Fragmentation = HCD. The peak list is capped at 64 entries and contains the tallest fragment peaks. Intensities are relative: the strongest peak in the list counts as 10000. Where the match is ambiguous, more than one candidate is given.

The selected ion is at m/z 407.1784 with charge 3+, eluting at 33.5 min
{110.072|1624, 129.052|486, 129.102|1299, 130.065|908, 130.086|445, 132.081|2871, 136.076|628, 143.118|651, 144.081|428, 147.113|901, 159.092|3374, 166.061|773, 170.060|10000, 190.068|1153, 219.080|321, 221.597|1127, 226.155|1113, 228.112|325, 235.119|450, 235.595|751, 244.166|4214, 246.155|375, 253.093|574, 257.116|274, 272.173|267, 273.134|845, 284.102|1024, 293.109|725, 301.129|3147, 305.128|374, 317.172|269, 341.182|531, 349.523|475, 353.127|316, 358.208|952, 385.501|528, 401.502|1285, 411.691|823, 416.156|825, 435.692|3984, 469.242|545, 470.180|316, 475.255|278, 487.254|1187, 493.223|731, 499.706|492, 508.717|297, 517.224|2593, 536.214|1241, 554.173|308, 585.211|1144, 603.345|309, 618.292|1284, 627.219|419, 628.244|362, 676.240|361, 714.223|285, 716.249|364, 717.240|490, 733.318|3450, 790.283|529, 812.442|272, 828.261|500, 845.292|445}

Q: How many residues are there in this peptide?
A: A total of 9 residues.

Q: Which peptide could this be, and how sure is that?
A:
  WYHDMENPK - firm

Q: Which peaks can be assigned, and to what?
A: 110.072 is Imm-H, 129.102 is y1-H2O, 130.086 is y1-NH3, 136.076 is Imm-Y, 147.113 is y1, 159.092 is Imm-W, 226.155 is y2-H2O, 244.166 is y2, 341.182 is y3-NH3, 358.208 is y3, 401.502 is precursor-NH3 3+, 416.156 is int. YHD, 435.692 is y7 2+, 469.242 is y4-H2O, 487.254 is y4, 517.224 is y8 2+, 618.292 is y5, 733.318 is y6

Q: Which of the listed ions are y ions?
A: y1, y2, y3, y4, y5, y6, y7 and y8.

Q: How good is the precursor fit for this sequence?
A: The calculated m/z is 407.1782, so the error is +0.5 ppm.